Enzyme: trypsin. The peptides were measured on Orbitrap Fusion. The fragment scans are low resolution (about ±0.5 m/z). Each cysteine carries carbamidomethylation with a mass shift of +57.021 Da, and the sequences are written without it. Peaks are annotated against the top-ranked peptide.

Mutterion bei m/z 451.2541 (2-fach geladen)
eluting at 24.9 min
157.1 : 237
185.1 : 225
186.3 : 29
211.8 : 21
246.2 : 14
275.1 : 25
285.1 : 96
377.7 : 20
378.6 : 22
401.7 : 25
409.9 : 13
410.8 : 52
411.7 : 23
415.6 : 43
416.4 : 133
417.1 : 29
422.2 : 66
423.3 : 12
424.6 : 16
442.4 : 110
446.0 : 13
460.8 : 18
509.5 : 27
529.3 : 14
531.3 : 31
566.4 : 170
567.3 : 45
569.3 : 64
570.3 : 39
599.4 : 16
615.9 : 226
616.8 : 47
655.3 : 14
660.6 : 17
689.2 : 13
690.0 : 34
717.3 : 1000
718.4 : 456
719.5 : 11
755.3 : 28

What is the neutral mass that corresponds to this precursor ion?
900.494 Da, which is the difference m/z − 1.00728 multiplied by 2.

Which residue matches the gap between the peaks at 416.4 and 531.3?
The spacing comes out at 114.9. That corresponds to aspartate (D), residue mass 115.0.

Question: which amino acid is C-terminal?
Lysine, K.

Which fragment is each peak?
157.1 = a2, 185.1 = b2, 246.2 = y2, 285.1 = y3-18, 416.4 = y4, 442.4 = precursor-18(2+), 531.3 = y5, 717.3 = y7, 718.4 = y7 M+1, 755.3 = b8

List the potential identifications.
AIGEDLGVK
Reliability: 99%

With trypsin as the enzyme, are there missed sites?
Zero missed sites.